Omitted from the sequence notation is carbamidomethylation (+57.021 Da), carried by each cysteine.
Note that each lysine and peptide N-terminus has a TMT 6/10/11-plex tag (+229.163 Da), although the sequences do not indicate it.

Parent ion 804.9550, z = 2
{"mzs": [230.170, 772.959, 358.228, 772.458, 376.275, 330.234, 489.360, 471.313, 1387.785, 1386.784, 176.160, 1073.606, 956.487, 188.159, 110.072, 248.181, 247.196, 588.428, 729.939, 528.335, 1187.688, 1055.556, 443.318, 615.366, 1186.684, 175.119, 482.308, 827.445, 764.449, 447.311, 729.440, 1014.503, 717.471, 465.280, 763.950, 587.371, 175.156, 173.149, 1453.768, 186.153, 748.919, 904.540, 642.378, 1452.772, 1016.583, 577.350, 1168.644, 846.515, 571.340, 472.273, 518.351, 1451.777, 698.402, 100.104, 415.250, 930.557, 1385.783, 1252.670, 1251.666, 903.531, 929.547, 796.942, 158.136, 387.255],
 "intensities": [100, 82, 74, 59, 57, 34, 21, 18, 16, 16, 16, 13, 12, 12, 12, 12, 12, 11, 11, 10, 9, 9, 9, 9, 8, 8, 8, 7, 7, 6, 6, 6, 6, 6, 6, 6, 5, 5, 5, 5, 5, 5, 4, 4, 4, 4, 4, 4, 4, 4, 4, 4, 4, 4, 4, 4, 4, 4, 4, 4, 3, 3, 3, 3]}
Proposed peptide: QLGSM[Oxidation]EEVLK as its M+1 isotope [good]
Calculated monoisotopic mass: 1606.9006 Da
Explained intensity: 70%
Order taken from the database: none
Fragment ions:
230.170  intact tag
772.959  precursor-64^2+i
358.228  b1
772.458  precursor-64^2
376.275  y1
330.234  a1
489.360  y2
471.313  b2
1073.606  y8-64
956.487  b7-64
588.428  y3
528.335  b3
1187.688  y9-64+i
1055.556  b8-64
443.318  a2
615.366  b4
1186.684  y9-64
827.445  b6-64
717.471  y4
587.371  a4
1016.583  y7-64
1168.644  b9-64
846.515  y5
698.402  b5-64
415.250  y5-17^2
930.557  y6-64+i
929.547  y6-64
Another precursor seems to contribute: QGGVAEENLPPIR, 2+, precursor 804.95. Ions: y1 175.119, b3 472.273, y4 482.308, b4 571.340, b5 642.378, b8 1014.503, y12 1251.666

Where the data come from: The analysed material came from Mus musculus. The sample: strain: C57BL/6 background; material: tibialis anterior muscle; health: mixed: healthy and Duchenne muscular dystrophy models; multiplexed genotypes: wild type, mdx, mdx52 (3 mice each); fraction: IEF fraction 52. Peptides were produced with trypsin as the protease. Mass spectrometer: Q Exactive. Fragmentation method: HCD.